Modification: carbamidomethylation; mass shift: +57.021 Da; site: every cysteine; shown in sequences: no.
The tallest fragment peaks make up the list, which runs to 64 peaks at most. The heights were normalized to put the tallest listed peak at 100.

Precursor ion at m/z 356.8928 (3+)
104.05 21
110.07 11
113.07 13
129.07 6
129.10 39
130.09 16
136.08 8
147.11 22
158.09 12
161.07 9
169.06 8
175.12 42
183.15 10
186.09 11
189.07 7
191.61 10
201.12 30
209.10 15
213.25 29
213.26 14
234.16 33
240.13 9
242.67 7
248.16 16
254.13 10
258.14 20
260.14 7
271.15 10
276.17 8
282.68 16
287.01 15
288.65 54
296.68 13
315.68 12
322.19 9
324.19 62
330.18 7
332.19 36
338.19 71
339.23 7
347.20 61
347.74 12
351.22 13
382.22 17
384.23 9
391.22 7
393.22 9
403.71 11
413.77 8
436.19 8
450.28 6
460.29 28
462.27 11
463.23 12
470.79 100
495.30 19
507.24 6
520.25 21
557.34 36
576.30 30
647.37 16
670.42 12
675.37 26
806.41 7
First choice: KNRLPIATR (0.99)
Modifications: none
Formula: C46H85N17O12
Mass error: +0.2 ppm
Intensity explained: 35%
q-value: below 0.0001
Peaks accounted for:
b2-H2O++ 113.07
y1-NH3 158.09
y1 175.12
b3-NH3++ 191.61
b4-NH3++ 248.16
y2 276.17
b5-NH3++ 296.68
y3-NH3 330.18
y3 347.20
p-NH3+++ 351.22
b3-NH3 382.22
int. NRL 384.23
y7++ 413.77
y4 460.29
y8-NH3++ 462.27
y8++ 470.79
b4-NH3 495.30
y5 557.34
y6 670.42

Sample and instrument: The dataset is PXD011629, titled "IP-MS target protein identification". The sample: material: SDS-PAGE gel band of immunoprecipitate; treatment: immunoprecipitation with monoclonal antibody; extract: antibody pull-down, in-gel digest. Protease: trypsin. Precursors were fragmented using HCD.